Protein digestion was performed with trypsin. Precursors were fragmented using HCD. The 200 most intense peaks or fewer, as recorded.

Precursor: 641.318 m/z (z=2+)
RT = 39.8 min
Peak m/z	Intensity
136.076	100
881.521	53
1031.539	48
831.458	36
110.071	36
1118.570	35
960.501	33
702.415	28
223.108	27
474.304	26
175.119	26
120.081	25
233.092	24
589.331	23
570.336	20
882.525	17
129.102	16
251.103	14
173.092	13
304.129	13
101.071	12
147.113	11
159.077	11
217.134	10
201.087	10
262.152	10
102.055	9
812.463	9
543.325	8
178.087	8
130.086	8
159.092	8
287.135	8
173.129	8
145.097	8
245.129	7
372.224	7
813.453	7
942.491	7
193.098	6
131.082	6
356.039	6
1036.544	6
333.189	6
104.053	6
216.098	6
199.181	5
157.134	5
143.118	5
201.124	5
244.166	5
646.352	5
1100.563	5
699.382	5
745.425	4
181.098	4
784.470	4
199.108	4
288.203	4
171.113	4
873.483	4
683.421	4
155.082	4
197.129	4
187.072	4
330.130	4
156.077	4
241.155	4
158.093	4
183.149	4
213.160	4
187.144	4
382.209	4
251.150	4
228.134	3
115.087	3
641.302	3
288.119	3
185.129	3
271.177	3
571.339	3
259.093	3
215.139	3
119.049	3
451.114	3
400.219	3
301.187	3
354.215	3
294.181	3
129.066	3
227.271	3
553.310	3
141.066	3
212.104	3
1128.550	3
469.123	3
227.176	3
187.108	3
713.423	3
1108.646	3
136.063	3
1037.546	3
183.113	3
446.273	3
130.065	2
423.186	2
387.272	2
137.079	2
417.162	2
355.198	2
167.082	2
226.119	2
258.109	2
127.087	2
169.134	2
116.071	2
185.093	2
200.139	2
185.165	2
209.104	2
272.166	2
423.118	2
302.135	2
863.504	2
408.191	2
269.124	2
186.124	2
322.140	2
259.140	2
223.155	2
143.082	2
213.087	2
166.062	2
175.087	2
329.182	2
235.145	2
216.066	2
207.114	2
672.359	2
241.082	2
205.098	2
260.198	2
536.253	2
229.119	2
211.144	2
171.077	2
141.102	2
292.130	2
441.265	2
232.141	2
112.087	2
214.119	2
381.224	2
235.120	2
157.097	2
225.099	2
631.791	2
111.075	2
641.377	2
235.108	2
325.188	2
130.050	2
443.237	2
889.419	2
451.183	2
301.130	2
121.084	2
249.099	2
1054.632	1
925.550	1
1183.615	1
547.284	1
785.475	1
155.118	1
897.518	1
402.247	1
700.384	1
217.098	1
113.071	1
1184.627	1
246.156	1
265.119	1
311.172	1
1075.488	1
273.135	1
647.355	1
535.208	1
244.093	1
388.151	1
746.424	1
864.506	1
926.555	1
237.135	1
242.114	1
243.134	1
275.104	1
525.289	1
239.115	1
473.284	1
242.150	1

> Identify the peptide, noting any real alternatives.
YSAEELDSVIR, 99%

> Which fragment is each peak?
175.119 = y1+; 288.203 = y2+; 387.272 = y3+; 474.304 = y4+; 589.331 = y5+; 702.415 = y6+; 831.458 = y7+; 960.501 = y8+; 1031.539 = y9+; 1118.570 = y10+; 251.103 = b2+; 322.140 = b3+; 451.183 = b4+; 158.093 = y1-NH3+; 271.177 = y2-NH3+; 813.453 = y7-H2O+; 942.491 = y8-H2O+; 1100.563 = y10-H2O+; 233.092 = b2-H2O+; 304.129 = b3-H2O+; 223.108 = a2+; 423.186 = a4+; 131.082 = internal SA-CO; 141.066 = internal SA-H2O; 159.077 = internal SA; 173.092 = internal AE-CO; 185.165 = internal VI-CO; 187.108 = internal SV; 201.087 = internal AE; 201.124 = internal LD-CO; 213.160 = internal VI; 215.139 = internal EL-CO; 229.119 = internal LD; 241.082 = internal EE-H2O; 243.134 = internal EL; 259.093 = internal EE; 288.119 = internal SAE; 302.135 = internal DSV; 330.130 = internal AEE; 417.162 = internal SAEE; 102.055 = imm. E; 112.087 = imm. R-NH3; 136.076 = imm. Y; 137.079 = imm. Y isotope

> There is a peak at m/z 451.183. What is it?
Ion: b4+. m/z: 451.183. Corresponds to the first 4 residues (YSAE), charge 1+.

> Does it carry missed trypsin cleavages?
Missed sites: 0.

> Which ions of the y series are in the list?
y1, y2, y3, y4, y5, y6, y7, y8, y9 and y10.